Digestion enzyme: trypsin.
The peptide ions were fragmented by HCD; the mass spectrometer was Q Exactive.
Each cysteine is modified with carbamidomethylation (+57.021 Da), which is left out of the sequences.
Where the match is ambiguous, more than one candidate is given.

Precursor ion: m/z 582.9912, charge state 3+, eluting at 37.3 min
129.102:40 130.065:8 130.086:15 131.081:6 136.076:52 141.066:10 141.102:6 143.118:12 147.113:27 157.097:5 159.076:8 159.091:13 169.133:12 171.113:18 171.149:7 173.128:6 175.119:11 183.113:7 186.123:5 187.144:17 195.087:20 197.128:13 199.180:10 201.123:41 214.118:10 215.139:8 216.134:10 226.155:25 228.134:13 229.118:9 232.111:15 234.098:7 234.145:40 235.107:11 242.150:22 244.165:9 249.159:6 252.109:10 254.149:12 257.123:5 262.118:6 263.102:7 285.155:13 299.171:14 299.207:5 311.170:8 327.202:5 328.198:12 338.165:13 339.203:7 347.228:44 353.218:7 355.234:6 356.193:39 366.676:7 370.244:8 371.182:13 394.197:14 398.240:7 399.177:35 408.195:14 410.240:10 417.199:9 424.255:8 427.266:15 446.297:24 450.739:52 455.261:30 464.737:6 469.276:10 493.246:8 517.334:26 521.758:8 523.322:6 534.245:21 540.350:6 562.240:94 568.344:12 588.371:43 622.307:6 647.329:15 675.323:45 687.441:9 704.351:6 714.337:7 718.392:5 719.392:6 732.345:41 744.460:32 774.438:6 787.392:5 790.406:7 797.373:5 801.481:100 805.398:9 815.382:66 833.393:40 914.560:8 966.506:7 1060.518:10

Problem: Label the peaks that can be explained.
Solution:
y(1) 147.11
y(2) 234.15
y(3) 347.23
y(4) 446.30
y(5) 517.33
y(6) 588.37
y(7) 687.44
y(8) 744.46
y(9) 801.48
y(10) 914.56
b(2) 195.09
b(3) 252.11
b(4) 399.18
b(5) 562.24
b(6) 675.32
b(6)++ 338.17
b(7) 732.35
b(7)++ 366.68
b(8) 833.39
b(8)++ 417.20
b(11) 1060.52
y(1)-H2O 129.10
y(1)-NH3 130.09
y(2)-H2O 216.13
y(4)-NH3++ 215.14
b(3)-H2O 234.10
b(7)-H2O 714.34
b(8)-H2O 815.38
b(8)-H2O++ 408.20
b(9)-H2O++ 464.74
b(10)-H2O++ 493.25
b(11)-H2O++ 521.76
a(4) 371.18
a(5) 534.25
a(6) 647.33
a(7) 704.35
a(8) 805.40
GT-CO internal 131.08
GT-H2O internal 141.07
LG-CO internal 143.12
GV internal 157.10
GT internal 159.08
LG internal 171.11
LS-CO internal 173.13
LS-H2O internal 183.11
LS internal 201.12
GGV internal 214.12
IGG internal 228.13
VAA internal 242.15
GGF internal 262.12
GGVA internal 285.16
GVAA internal 299.17
IGGV internal 327.20
AAVL internal 355.23
imm(Y) 136.08

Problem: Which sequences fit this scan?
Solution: HGGFYLGTIGGVAAVLSK (prob. 99%)

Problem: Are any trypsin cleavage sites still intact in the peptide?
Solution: No missed cleavages.

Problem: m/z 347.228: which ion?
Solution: Assignment for m/z 347.228: y(3), i.e. the last 3 residues (LSK), charge 1+.

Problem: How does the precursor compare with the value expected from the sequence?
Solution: m/z calculated: 582.9894. Resulting error: +3.0 ppm.